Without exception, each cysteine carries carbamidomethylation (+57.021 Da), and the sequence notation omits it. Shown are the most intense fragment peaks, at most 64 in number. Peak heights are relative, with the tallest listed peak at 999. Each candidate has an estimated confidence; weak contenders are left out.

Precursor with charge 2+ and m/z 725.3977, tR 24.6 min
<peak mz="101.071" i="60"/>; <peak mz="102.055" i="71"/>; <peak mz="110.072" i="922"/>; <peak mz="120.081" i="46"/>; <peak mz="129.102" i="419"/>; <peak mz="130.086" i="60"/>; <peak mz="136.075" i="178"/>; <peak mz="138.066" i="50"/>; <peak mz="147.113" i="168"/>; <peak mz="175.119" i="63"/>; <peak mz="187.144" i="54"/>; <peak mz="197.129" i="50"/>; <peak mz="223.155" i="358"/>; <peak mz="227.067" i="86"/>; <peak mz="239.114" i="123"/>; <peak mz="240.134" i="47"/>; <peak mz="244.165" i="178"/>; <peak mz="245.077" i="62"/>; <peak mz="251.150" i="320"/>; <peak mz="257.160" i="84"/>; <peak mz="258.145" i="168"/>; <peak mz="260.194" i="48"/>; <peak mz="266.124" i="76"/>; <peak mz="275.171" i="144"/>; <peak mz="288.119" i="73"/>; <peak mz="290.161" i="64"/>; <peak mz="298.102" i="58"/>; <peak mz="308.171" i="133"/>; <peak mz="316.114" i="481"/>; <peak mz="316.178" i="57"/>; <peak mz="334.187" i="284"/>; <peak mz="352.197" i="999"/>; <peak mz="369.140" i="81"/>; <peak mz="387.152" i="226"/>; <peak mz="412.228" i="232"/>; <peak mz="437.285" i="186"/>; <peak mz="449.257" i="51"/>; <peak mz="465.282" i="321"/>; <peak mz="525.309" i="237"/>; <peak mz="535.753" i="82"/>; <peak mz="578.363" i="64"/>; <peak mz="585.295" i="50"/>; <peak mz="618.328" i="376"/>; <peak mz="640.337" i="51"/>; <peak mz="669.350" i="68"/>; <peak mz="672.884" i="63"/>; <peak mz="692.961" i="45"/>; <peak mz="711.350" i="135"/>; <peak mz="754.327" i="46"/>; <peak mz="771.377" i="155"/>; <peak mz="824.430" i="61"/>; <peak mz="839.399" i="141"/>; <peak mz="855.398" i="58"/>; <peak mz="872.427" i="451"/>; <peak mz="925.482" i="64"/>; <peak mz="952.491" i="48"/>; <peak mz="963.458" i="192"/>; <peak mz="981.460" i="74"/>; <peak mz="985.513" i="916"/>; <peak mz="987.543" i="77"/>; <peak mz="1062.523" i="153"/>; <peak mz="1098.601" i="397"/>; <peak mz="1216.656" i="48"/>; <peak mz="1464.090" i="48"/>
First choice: LTHIITMDLHQK
Reliability: 50%
Other candidates: LTHLITMDLHQK (confidence 50%)
Neutral mass: 1448.781 Da
Assigned peaks (first sequence):
147.113 → y1
275.171 → y2
412.228 → y3
525.309 → y4
640.337 → y5
771.377 → y6
872.427 → y7
985.513 → y8
1098.601 → y9
618.328 → y10^2+
352.197 → b3
465.282 → b4
578.363 → b5
925.482 → b8
129.102 → y1-H2O
130.086 → y1-NH3
257.160 → y2-H2O
258.145 → y2-NH3
855.398 → y7-NH3
197.129 → b2-H2O
334.187 → b3-H2O
187.144 → a2
437.285 → a4
223.155 → int(HI-CO)
239.114 → int(TH)
251.150 → int(HI)
266.124 → int(HQ)
101.071 → immonium Q
110.072 → immonium H

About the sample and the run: The sample comes from Homo sapiens. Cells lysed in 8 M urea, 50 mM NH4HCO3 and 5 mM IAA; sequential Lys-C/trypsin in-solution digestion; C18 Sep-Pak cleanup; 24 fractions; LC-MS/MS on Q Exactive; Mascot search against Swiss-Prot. Recorded for this sample: run type: fraction series; strain: Hep3B; material: cells; health: hepatocellular carcinoma; method: Q Exactive, data-dependent LC-MS/MS; fraction: fraction 15. Fragmentation technique: HCD.